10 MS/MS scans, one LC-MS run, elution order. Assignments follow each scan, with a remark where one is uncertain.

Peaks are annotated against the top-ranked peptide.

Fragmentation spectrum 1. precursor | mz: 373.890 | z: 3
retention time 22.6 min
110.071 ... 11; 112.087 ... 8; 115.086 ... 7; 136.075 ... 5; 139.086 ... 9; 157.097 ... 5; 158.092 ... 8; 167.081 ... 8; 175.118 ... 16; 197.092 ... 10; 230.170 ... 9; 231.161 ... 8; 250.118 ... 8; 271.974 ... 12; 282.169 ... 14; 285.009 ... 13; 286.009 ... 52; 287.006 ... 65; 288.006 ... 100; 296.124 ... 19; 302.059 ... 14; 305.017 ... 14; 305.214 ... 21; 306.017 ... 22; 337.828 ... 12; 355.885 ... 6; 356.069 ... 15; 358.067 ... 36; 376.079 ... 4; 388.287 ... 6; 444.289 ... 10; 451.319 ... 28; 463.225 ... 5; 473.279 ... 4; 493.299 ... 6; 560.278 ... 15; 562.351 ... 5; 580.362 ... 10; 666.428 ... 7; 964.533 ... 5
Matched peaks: 175.118 y1 +R | 463.225 y5 | 560.278 y6 +P | 231.161 b1 2+ +(tmtpro)-R | 473.279 b7 2+ | 158.092 y1-NH3 | 112.087 Imm-R-NH3 | 305.214 tag ion
Match: (tmtpro)-RVPGSSGR
Assignment confidence: probable, 90%
Residues whose order the peaks leave open: G4-G7

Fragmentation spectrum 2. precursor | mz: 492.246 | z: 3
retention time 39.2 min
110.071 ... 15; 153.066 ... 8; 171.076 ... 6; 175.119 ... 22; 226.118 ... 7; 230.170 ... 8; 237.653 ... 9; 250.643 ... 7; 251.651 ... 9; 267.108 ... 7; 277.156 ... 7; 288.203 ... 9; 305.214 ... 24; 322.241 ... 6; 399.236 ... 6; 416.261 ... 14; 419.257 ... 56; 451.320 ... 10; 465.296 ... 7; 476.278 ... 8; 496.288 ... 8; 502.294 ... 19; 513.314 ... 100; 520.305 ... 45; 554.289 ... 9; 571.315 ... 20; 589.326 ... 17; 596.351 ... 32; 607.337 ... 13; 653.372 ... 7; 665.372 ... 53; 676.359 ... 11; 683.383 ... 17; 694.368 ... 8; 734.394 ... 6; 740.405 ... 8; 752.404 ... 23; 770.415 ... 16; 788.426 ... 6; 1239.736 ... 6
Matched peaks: 175.119 y1 +R | 288.203 y2 +L | 416.261 y3 +Q | 513.314 y4 +P | 419.257 b1 +(tmtpro)-N | 520.305 b2 +T | 607.337 b3 +S | 694.368 b4 +S | 399.236 y3-NH3 | 496.288 y4-NH3 | 596.351 y5-H3PO4 | 683.383 y6-H3PO4 | 770.415 y7-H3PO4 | 502.294 b2-H2O | 589.326 b3-H2O | 676.359 b4-H2O | 226.118 internal PQ | 305.214 tag ion
Match: (tmtpro)-NTSSST(ph)PQLR
Assignment confidence: probable, 95%
Taxon: Mus musculus; Residues whose order the peaks leave open: S5-T6

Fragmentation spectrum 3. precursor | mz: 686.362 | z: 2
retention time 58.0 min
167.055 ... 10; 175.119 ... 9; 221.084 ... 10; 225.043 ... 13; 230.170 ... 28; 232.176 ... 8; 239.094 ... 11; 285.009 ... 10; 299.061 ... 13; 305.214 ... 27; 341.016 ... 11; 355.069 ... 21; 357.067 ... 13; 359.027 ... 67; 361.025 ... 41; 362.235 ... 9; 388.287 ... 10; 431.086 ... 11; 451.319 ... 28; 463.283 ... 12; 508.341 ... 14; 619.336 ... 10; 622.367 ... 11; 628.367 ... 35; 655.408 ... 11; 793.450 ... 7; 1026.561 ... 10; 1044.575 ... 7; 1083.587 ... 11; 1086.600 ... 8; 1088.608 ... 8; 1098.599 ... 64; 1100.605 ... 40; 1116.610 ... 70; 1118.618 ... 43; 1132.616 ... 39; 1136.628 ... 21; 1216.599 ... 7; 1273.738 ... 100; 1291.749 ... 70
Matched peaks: 451.319 y1 +K(tmtpro) | 508.341 y2 +G | 655.408 y3 +F | 362.235 b1 +(tmtpro)-G | 463.283 b2 +T | 619.336 b4-H3PO4 | 305.214 tag ion
Match: (tmtpro)-GTS(ph)SFGK(tmtpro)
Assignment confidence: possible, 55%
Runners-up: (tmtpro)-GTSS(ph)FGK(tmtpro), unlikely, 35%
Positional isomers that this scan does not fully resolve.
Taxon: Mus musculus

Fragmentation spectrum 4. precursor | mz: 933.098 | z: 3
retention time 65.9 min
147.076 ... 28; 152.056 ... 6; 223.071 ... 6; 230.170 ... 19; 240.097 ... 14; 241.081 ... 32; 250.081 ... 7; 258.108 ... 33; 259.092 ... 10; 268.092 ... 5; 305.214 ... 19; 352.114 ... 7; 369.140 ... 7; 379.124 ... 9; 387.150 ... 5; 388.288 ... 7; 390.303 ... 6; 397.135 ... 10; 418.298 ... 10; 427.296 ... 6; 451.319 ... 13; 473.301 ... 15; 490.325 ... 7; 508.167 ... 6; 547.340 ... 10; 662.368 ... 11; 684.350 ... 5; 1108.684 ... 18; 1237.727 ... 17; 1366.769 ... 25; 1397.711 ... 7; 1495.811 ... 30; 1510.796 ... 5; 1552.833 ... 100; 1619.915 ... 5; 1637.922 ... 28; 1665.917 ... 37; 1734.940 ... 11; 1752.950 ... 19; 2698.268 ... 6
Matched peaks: 147.076 y1 +Q | 418.298 b1 +(tmtpro)-L | 547.340 b2 +E | 490.325 b3 2+ +K(tmtpro) | 1108.684 b4 +E | 1237.727 b5 +E | 1366.769 b6 +E | 1495.811 b7 +E | 1552.833 b8 +G | 1665.917 b9 +I | 1752.950 b10 +S | 258.108 y2-H2O | 259.092 y2-NH3 | 387.150 y3-H2O | 1734.940 b10-H2O | 390.303 a1 | 1637.922 a9 | 305.214 tag ion
Match: (tmtpro)-LEK(tmtpro)EEEEGISQES(ph)SEEEQ
Assignment confidence: possible, 55%
Runners-up: (tmtpro)-LEK(tmtpro)EEEEGISQESS(ph)EEEQ, possible, 40%
Positional isomers that this scan does not fully resolve.

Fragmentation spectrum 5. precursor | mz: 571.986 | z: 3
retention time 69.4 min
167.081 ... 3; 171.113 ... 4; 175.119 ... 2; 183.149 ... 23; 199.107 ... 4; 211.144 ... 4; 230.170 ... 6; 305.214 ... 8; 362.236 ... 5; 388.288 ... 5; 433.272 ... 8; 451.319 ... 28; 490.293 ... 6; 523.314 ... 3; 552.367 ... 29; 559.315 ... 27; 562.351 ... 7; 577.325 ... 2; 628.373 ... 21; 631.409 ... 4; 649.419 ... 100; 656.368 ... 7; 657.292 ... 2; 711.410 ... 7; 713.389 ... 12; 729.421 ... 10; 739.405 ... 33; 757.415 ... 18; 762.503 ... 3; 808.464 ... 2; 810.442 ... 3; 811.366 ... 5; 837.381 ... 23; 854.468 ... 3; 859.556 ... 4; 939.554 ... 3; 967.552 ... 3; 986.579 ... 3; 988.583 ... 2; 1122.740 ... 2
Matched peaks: 451.319 y1 +K(tmtpro) | 552.367 y2 +T | 649.419 y3 +P | 762.503 y4 +L | 859.556 y5 +P | 362.236 b1 +(tmtpro)-G | 433.272 b2 +A | 490.293 b3 +G | 657.292 b4 +S(ph) | 631.409 y3-H2O | 559.315 b4-H3PO4 | 656.368 b5-H3PO4 | 757.415 b6-H3PO4 | 837.381 b6-H2O | 854.468 b7-H3PO4 | 967.552 b8-H3PO4 | 171.113 internal PT-CO | 183.149 internal PL-CO | 199.107 internal PT | 211.144 internal PL | 305.214 tag ion
Match: (tmtpro)-GAGS(ph)PTPLPTK(tmtpro)
Assignment confidence: probable, 95%
Taxon: Mus musculus; Residues whose order the peaks leave open: P5-T6

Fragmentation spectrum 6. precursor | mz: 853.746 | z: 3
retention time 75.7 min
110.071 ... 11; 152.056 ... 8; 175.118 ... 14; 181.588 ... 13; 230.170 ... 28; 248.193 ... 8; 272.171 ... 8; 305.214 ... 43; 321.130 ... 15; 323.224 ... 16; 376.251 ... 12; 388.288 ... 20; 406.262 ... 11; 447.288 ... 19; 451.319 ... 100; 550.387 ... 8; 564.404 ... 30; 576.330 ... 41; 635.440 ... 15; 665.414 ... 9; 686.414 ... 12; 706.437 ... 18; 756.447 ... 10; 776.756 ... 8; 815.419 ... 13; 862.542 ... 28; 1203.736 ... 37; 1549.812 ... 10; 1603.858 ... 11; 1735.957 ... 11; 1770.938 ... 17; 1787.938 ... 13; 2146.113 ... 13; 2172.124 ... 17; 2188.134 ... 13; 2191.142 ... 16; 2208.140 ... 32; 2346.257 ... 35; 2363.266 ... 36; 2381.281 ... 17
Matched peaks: 451.319 y1 +K(tmtpro) | 706.437 y4 +PAS | 862.542 y5 +R | 1203.736 y8 +LLD | 406.262 b1 +(tmtpro)-T | 1603.858 y12-H3PO4 | 1787.938 y14-H3PO4 | 576.330 b3-H3PO4 | 305.214 tag ion
Match: (tmtpro)-TTS(ph)PSS(ph)DTDLLDRPASK(tmtpro)
Assignment confidence: possible, 50%
Runners-up: (tmtpro)-TTS(ph)PS(ph)SDTDLLDRPASK(tmtpro), unlikely, 20%; (tmtpro)-TTS(ph)PSSDT(ph)DLLDRPASK(tmtpro), unlikely, 10%
Positional isomers that this scan does not fully resolve.

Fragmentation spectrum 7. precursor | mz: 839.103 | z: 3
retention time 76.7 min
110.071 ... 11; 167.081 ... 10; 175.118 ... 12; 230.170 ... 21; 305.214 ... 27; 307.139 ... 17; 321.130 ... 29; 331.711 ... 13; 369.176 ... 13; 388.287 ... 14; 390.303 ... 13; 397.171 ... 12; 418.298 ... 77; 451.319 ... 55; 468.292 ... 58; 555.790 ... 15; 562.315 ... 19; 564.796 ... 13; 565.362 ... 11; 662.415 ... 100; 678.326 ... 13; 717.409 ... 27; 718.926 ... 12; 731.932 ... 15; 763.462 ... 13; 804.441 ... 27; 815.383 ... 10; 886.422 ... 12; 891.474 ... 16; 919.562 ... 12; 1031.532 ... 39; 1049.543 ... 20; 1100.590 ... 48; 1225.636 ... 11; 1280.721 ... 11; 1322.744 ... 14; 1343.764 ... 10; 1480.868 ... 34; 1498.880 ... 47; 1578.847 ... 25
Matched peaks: 451.319 y1 +K(tmtpro) | 565.362 y2 +N | 662.415 y3 +P | 331.711 y3 2+ | 763.462 y4 +T | 418.298 b1 +(tmtpro)-L | 717.409 b4 +PSD | 804.441 b5 +S | 891.474 b6 +S | 1031.532 b8-H3PO4 | 1225.636 b10-H3PO4 | 390.303 a1 | 305.214 tag ion
Match: (tmtpro)-LPSDSSAS(ph)PPLSQTTPNK(tmtpro)
Assignment confidence: likely, 65%
Runners-up: (tmtpro)-LPSDSSASPPLS(ph)QTTPNK(tmtpro), unlikely, 20%; (tmtpro)-LPSDSSASPPLSQT(ph)TPNK(tmtpro), unlikely, 10%
Positional isomers that this scan does not fully resolve.
Taxon: Mus musculus

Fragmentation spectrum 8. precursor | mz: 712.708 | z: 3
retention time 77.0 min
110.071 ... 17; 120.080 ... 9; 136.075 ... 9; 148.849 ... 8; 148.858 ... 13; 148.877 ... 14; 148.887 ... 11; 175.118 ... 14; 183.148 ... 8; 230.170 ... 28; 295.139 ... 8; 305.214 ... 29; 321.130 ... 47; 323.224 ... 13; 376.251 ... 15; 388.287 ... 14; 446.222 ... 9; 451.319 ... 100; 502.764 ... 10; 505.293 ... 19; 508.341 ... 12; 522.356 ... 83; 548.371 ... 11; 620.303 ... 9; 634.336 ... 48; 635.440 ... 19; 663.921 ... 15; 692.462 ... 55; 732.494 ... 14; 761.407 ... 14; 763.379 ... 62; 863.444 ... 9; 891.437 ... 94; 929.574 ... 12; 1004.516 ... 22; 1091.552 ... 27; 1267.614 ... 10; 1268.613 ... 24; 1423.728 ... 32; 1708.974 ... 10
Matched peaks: 451.319 y1 +K(tmtpro) | 522.356 y2 +A | 635.440 y3 +L | 692.462 y4 +G | 376.251 b1 +(tmtpro)-A | 505.293 b2 +E | 634.336 b3 +E | 763.379 b4 +E | 891.437 b5 +Q | 1004.516 b6 +L | 1091.552 b7 +S | 863.444 a5 | 305.214 tag ion
Match: (tmtpro)-AEEEQLSSS(ph)VGLAK(tmtpro)
Assignment confidence: possible, 55%
Runners-up: (tmtpro)-AEEEQLSS(ph)SVGLAK(tmtpro), possible, 40%
Positional isomers that this scan does not fully resolve.
Taxon: Mus musculus

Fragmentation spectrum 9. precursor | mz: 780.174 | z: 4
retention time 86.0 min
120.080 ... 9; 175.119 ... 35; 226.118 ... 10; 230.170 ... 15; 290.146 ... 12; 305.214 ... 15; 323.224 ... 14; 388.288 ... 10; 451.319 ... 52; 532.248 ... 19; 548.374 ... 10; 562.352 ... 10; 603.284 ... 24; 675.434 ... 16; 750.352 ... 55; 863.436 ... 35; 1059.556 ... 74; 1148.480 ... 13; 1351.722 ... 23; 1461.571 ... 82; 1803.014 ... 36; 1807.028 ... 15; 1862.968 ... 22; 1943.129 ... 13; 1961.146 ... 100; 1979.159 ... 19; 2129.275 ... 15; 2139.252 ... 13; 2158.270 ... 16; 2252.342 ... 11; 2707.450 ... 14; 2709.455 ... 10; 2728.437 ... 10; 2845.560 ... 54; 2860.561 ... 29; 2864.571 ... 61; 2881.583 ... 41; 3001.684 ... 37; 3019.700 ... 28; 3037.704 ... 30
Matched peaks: 175.119 y1 +R | 290.146 y2 +D | 532.248 y5 +GGQ | 603.284 y6 +A | 750.352 y7 +F | 863.436 y8 +I | 1059.556 y10 +PV | 562.352 b3 +(tmtpro)-GVT | 675.434 b4 +I | 1961.146 b13-H3PO4 | 2845.560 b22-H3PO4 | 120.080 Imm-F | 305.214 tag ion
Match: (tmtpro)-GVTIPYRPK(tmtpro)PSSS(ph)PVIFAGGQDR
Assignment confidence: possible, 50%
Runners-up: (tmtpro)-GVTIPYRPK(tmtpro)PSS(ph)SPVIFAGGQDR, unlikely, 15%; (tmtpro)-GVTIPYRPK(tmtpro)PS(ph)SSPVIFAGGQDR, unlikely, 10%; (tmtpro)-GVTIPY(ph)RPK(tmtpro)PSSSPVIFAGGQDR, unlikely, 10%
Positional isomers that this scan does not fully resolve.
Taxon: Mus musculus

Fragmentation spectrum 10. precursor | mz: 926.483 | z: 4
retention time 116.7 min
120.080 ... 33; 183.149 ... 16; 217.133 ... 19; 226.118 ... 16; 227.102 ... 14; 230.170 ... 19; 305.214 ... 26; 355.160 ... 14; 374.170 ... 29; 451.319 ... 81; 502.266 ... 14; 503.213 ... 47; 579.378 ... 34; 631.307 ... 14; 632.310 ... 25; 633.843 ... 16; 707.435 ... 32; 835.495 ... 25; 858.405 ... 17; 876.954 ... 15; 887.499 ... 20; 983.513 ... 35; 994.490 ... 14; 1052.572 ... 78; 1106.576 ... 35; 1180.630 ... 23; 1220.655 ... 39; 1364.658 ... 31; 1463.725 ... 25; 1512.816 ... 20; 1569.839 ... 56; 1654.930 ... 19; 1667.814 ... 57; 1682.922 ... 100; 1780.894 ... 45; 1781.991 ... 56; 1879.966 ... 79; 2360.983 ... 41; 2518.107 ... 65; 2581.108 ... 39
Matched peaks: 451.319 y1 +K(tmtpro) | 579.378 y2 +Q | 707.435 y3 +Q | 835.495 y4 +Q | 1364.658 b6 | 1463.725 b7 +V | 1667.814 b9 +FG | 1780.894 b10 +L | 1879.966 b11 +V | 633.843 b6-H3PO4 2+ | 1512.816 b8-H3PO4 | 1569.839 b9-H3PO4 | 1682.922 b10-H3PO4 | 1781.991 b11-H3PO4 | 374.170 internal PFE | 503.213 internal PFEE | 120.080 Imm-F | 305.214 tag ion
Match: (tmtpro)-SES(ph)K(tmtpro)EDVFGLVPFEEITGSQQQQK(tmtpro)
Assignment confidence: likely, 65%
Runners-up: (tmtpro)-S(ph)ESK(tmtpro)EDVFGLVPFEEITGSQQQQK(tmtpro), unlikely, 25%
Positional isomers that this scan does not fully resolve.
Taxon: Mus musculus

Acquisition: Species: Mus musculus. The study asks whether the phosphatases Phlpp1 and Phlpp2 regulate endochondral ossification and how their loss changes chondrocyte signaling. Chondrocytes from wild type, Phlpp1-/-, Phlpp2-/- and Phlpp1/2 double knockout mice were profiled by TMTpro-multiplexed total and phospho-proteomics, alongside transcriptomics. Proteins were digested with trypsin. Measurements were performed with Orbitrap Fusion Lumos as the instrument.